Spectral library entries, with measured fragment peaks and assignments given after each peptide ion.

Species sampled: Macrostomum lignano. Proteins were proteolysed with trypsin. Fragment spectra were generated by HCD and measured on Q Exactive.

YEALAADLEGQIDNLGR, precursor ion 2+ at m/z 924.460
m/z 102.056: 6 <immonium E>
m/z 109.537: 2
m/z 110.072: 11
m/z 120.081: 17
m/z 129.103: 7
m/z 133.043: 4
m/z 133.061: 3
m/z 136.076: 48 <immonium Y>
m/z 156.077: 3
m/z 157.134: 15 <AL-CO internal>
m/z 159.092: 8
m/z 169.097: 3
m/z 171.113: 3 <LG internal>
m/z 172.108: 2
m/z 173.129: 3
m/z 175.119: 13 <y1>
m/z 178.053: 7
m/z 183.077: 3 <EA-H2O internal>
m/z 184.073: 2
m/z 185.092: 2
m/z 185.129: 19 <AL internal>
m/z 197.129: 2
m/z 201.087: 7 <EA internal>
m/z 201.123: 4 <DL-CO internal>
m/z 207.113: 9
m/z 210.025: 4
m/z 212.103: 2
m/z 213.160: 3
m/z 215.139: 4 <LE-CO internal>
m/z 221.077: 2
m/z 228.134: 3 <NL internal>
m/z 229.118: 2 <DL internal>
m/z 232.140: 19 <y2>
m/z 233.165: 3
m/z 235.108: 13
m/z 242.150: 13 <QI internal>
m/z 243.134: 3 <LE internal>
m/z 244.092: 3
m/z 246.156: 4
m/z 253.191: 2
m/z 254.151: 2
m/z 256.166: 13 <ALA internal>
m/z 258.109: 9 <AAD internal>
m/z 265.118: 31 <a2>
m/z 283.140: 3
m/z 284.197: 10
m/z 293.113: 84 <b2>
m/z 296.161: 10 <EAL-H2O internal>
m/z 303.348: 11
m/z 310.213: 3
m/z 314.171: 7 <EAL internal>
m/z 319.128: 3
m/z 327.202: 2 <ALAA internal>
m/z 327.239: 4
m/z 343.161: 6 <IDN internal>
m/z 345.225: 7 <y3>
m/z 350.135: 3
m/z 355.233: 18
m/z 356.238: 21
m/z 364.150: 100 <b3>
m/z 367.197: 8
m/z 371.193: 7 <LAAD internal>
m/z 385.207: 7 <EALA internal>
m/z 388.207: 3
m/z 390.167: 7
m/z 425.258: 8
m/z 428.248: 2
m/z 435.188: 14
m/z 440.322: 7
m/z 441.326: 8
m/z 442.234: 3
m/z 443.272: 3
m/z 449.240: 9 <a4>
m/z 456.246: 3 <IDNL internal>
m/z 459.268: 34 <y4>
m/z 468.318: 3
m/z 477.236: 8 <b4>
m/z 501.292: 3
m/z 503.248: 8
m/z 506.224: 2
m/z 520.277: 4 <a5>
m/z 548.271: 7 <b5>
m/z 572.328: 2
m/z 574.295: 18 <y5>
m/z 687.380: 13 <y6>
m/z 734.335: 4 <b7>
m/z 747.556: 10
m/z 747.639: 6
m/z 815.438: 2 <y7>
m/z 872.461: 53 <y8>
m/z 878.437: 3
m/z 983.494: 6 <y9-H2O>
m/z 1001.503: 35 <y9>
m/z 1114.588: 31 <y10>
m/z 1229.614: 37 <y11>
m/z 1282.636: 2 <y12-H2O>
m/z 1300.650: 47 <y12>
m/z 1371.688: 41 <y13>
m/z 1484.770: 3 <y14>
m/z 1555.800: 4 <y15>
Chance of being right: 99%

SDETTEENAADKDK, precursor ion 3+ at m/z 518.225
m/z 101.072: 35
m/z 102.056: 39 <immonium E>
m/z 110.072: 27
m/z 115.051: 30
m/z 115.087: 5
m/z 128.640: 5
m/z 129.066: 10
m/z 129.102: 56 <y1-H2O>
m/z 130.050: 6
m/z 130.087: 25 <y1-NH3>
m/z 131.082: 20
m/z 136.076: 7
m/z 140.071: 8
m/z 141.102: 16
m/z 143.082: 32
m/z 146.093: 5
m/z 147.113: 26 <y1>
m/z 155.082: 5
m/z 157.061: 91
m/z 167.056: 8
m/z 169.097: 27
m/z 175.072: 65 <a2>
m/z 175.119: 25
m/z 185.056: 5 <b2-H2O>
m/z 185.092: 26
m/z 186.088: 7
m/z 191.085: 10
m/z 195.077: 7
m/z 203.066: 75 <b2>
m/z 203.103: 35
m/z 209.009: 75
m/z 209.021: 100
m/z 213.087: 19
m/z 217.083: 7
m/z 226.083: 5
m/z 226.119: 19
m/z 227.103: 10
m/z 231.098: 23
m/z 240.098: 19
m/z 243.109: 6
m/z 244.129: 7 <y2-H2O>
m/z 245.078: 7
m/z 257.125: 8 <NAA internal>
m/z 258.145: 37
m/z 259.093: 8
m/z 262.140: 22 <y2>
m/z 296.125: 16
m/z 297.156: 6
m/z 299.063: 39
m/z 314.134: 10
m/z 332.109: 9 <b3>
m/z 354.175: 6
m/z 390.235: 23 <y3>
m/z 409.232: 18
m/z 430.191: 5 <ADKD internal>
m/z 459.255: 6
m/z 505.263: 10 <y4>
m/z 560.762: 8 <y10++>
m/z 576.299: 26 <y5>
m/z 647.335: 24 <y6>
m/z 761.378: 23 <y7>
m/z 890.422: 24 <y8>
m/z 1019.466: 18 <y9>
m/z 1020.456: 5
m/z 1120.507: 6 <y10>
m/z 1144.800: 6
Chance of being right: 99%

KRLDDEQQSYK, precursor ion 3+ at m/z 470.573
m/z 101.072: 44 <immonium Q>
m/z 102.056: 34 <immonium E>
m/z 110.072: 51
m/z 112.087: 3 <immonium R-NH3>
m/z 115.022: 7
m/z 115.087: 18
m/z 119.049: 4
m/z 120.081: 4
m/z 129.066: 17
m/z 129.097: 4
m/z 129.102: 100 <y1-H2O>
m/z 130.050: 8
m/z 130.087: 63 <y1-NH3>
m/z 133.043: 3
m/z 136.070: 3
m/z 136.076: 93 <immonium Y>
m/z 141.102: 3
m/z 143.082: 4
m/z 147.113: 70 <y1>
m/z 171.076: 3
m/z 175.119: 20
m/z 185.103: 10
m/z 192.015: 3
m/z 192.999: 8
m/z 197.128: 3
m/z 198.087: 10 <QS-H2O internal>
m/z 199.108: 4 <y3++>
m/z 208.642: 59
m/z 208.655: 22
m/z 210.026: 18
m/z 216.098: 4 <QS internal>
m/z 217.082: 4 <DE-CO internal>
m/z 223.108: 16
m/z 226.119: 3
m/z 226.155: 4
m/z 229.118: 4 <LD internal>
m/z 234.158: 4
m/z 240.098: 15
m/z 244.166: 17
m/z 245.077: 8 <DE internal>
m/z 248.648: 35 <b4-NH3++>
m/z 249.161: 3
m/z 257.125: 3 <QQ internal>
m/z 257.161: 12 <b4++>
m/z 257.179: 9
m/z 268.177: 26 <b2-NH3>
m/z 292.165: 8 <y2-H2O>
m/z 297.156: 3
m/z 298.098: 4
m/z 303.374: 3
m/z 305.669: 3 <b5-H2O++>
m/z 306.161: 52 <b5-NH3++>
m/z 310.176: 31 <y2>
m/z 314.674: 22 <b5++>
m/z 318.161: 3 <y5-H2O++>
m/z 327.129: 7
m/z 356.684: 13
m/z 365.198: 12
m/z 369.699: 3
m/z 370.684: 8 <b6-NH3++>
m/z 379.196: 11 <b6++>
m/z 385.220: 8 <RLD internal>
m/z 385.255: 3
m/z 387.709: 13
m/z 397.208: 35 <y3>
m/z 400.267: 4
m/z 420.150: 3
m/z 421.212: 3
m/z 423.882: 4
m/z 434.221: 3 <b7-H2O++>
m/z 434.713: 7 <b7-NH3++>
m/z 442.252: 3
m/z 443.225: 11 <b7++>
m/z 451.738: 3
m/z 453.217: 4
m/z 496.289: 19 <b4-NH3>
m/z 500.248: 10 <RLDD internal>
m/z 507.257: 16 <b8++>
m/z 508.240: 30 <y4-NH3>
m/z 513.315: 15 <b4>
m/z 513.351: 14
m/z 525.268: 22 <y4>
m/z 600.274: 8
m/z 610.332: 4 <b5-H2O>
m/z 611.318: 30 <b5-NH3>
m/z 618.286: 4
m/z 619.270: 4
m/z 628.340: 23 <b5>
m/z 635.316: 11 <y5-H2O>
m/z 636.299: 30 <y5-NH3>
m/z 653.326: 10 <y5>
m/z 739.371: 9 <b6-H2O>
m/z 740.358: 13 <b6-NH3>
m/z 742.418: 4
m/z 747.332: 4
m/z 757.386: 18 <b6>
m/z 764.357: 4 <y6-H2O>
m/z 782.366: 8 <y6>
m/z 885.437: 7 <b7>
m/z 902.448: 8
Chance of being right: 99%

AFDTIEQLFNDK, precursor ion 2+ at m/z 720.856
m/z 101.072: 11 <immonium Q>
m/z 102.056: 9 <immonium E>
m/z 105.066: 5
m/z 110.072: 30
m/z 120.081: 100 <immonium F>
m/z 126.055: 4
m/z 129.066: 4
m/z 129.103: 13 <y1-H2O>
m/z 130.087: 7 <y1-NH3>
m/z 131.082: 6
m/z 136.076: 20
m/z 141.102: 2
m/z 143.118: 4
m/z 147.076: 4
m/z 147.113: 10 <y1>
m/z 159.077: 9
m/z 159.091: 7
m/z 169.097: 4
m/z 169.134: 2
m/z 171.113: 4
m/z 173.129: 5
m/z 175.108: 5
m/z 175.119: 13
m/z 178.053: 7
m/z 183.150: 10
m/z 185.092: 8
m/z 185.129: 5
m/z 185.165: 6
m/z 187.071: 6
m/z 187.144: 11 <TI-CO internal>
m/z 189.087: 4 <DT-CO internal>
m/z 191.118: 60 <a2>
m/z 197.129: 7 <TI-H2O internal>
m/z 199.071: 4 <DT-H2O internal>
m/z 199.180: 4
m/z 201.124: 10
m/z 203.103: 6
m/z 207.113: 2
m/z 210.025: 6
m/z 211.145: 9
m/z 213.160: 5
m/z 215.140: 13 <TI internal>
m/z 216.098: 12
m/z 217.082: 14 <DT internal>
m/z 217.134: 7
m/z 219.113: 31 <b2>
m/z 229.118: 4
m/z 232.141: 14
m/z 235.108: 5 <FD-CO internal>
m/z 240.098: 5 <EQ-H2O internal>
m/z 242.150: 6 <QL internal>
m/z 243.134: 5 <IE internal>
m/z 245.128: 8
m/z 258.109: 6 <EQ internal>
m/z 259.093: 2
m/z 262.141: 9 <y2>
m/z 263.103: 9 <FD internal>
m/z 270.108: 5
m/z 277.118: 4
m/z 288.119: 7
m/z 298.177: 8
m/z 300.156: 7
m/z 306.145: 6 <a3>
m/z 312.155: 8
m/z 334.140: 12 <b3>
m/z 346.140: 5 <FDT-H2O internal>
m/z 353.183: 6 <IEQ-H2O internal>
m/z 359.155: 8 <y3-NH3>
m/z 364.150: 7 <FDT internal>
m/z 371.191: 8 <IEQ internal>
m/z 376.183: 20 <y3>
m/z 377.145: 4 <FND internal>
m/z 392.197: 7
m/z 412.182: 5
m/z 417.178: 15 <b4-H2O>
m/z 435.188: 13 <b4>
m/z 451.732: 5
m/z 459.209: 4 <DTIE internal>
m/z 506.225: 2 <y4-NH3>
m/z 519.253: 5
m/z 523.252: 24 <y4>
m/z 620.301: 7
m/z 636.334: 11 <y5>
m/z 714.454: 3
m/z 747.368: 5 <y6-NH3>
m/z 748.496: 4
m/z 749.344: 5
m/z 764.396: 7 <y6>
m/z 818.414: 9
m/z 875.428: 7 <y7-H2O>
m/z 878.385: 5
m/z 893.439: 22 <y7>
m/z 908.497: 7
m/z 933.439: 7
m/z 966.537: 5
m/z 1006.521: 11 <y8>
m/z 1046.522: 9
m/z 1107.569: 7 <y9>
m/z 1145.590: 5
m/z 1222.598: 11 <y10>
Chance of being right: 99%